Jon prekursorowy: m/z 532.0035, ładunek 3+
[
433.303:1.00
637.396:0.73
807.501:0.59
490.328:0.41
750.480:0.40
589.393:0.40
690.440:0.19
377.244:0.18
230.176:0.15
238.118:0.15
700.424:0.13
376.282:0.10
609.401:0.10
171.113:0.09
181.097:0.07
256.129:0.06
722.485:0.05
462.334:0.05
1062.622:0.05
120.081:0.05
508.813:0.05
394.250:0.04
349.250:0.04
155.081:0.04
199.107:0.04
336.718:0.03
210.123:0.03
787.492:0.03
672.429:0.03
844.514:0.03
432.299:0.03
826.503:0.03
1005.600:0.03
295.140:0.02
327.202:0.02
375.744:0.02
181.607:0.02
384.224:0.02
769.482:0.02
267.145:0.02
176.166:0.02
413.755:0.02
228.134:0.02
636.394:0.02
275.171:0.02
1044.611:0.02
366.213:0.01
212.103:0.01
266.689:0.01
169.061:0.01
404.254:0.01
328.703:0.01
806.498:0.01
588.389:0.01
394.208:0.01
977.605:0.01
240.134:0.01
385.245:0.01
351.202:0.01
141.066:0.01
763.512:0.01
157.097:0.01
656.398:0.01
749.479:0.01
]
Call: [TMT6plex]-FLFLGPTGVGK[TMT6plex] 0.99
Modified residues: a TMT 6/10/11-plex tag on the N-terminus and a TMT 6/10/11-plex tag on K11 | Precursor mass error: +12.0 ppm | Bonds covered: 10 of 10 | Organism: Escherichia coli | Measured neutral mass: 1592.989 Da | Peptide ends: one end was not made by the enzyme | Stretches of unproven order: none
Peak labels: y1 = 376.28, y2 = 433.30, y3++ = 266.69, y4 = 589.39, y5 = 690.44, y6 = 787.49, y6++ = 394.25, y7 = 844.51, b1 = 377.24, b2 = 490.33, b3 = 637.40, b4 = 750.48, b5 = 807.50, b7 = 1005.60, b8 = 1062.62, y5-H2O = 672.43, y5-H2O++ = 336.72, y6-H2O = 769.48, y6-H2O++ = 385.25, y7-H2O = 826.50, y7-H2O++ = 413.76, b8-H2O = 1044.61, a1 = 349.25, a2 = 462.33, a3 = 609.40, a4 = 722.49, a7 = 977.61, int GP = 155.08, int GV = 157.10, int LG = 171.11, int PT-H2O = 181.10, int PT = 199.11, int GPT-H2O = 238.12, int GPT = 256.13, Imm-F = 120.08

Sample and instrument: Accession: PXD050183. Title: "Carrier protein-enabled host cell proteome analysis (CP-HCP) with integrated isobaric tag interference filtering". Organism of origin: Escherichia coli. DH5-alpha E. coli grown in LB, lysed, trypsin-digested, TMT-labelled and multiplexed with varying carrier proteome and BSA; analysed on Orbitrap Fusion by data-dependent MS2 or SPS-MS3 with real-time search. Experimental condition: strain: DH5-alpha; material: cell lysate digest; medium: LB broth. Proteolysis: trypsin. Tandem mass spectra were obtained on Orbitrap Fusion by means of HCD fragmentation.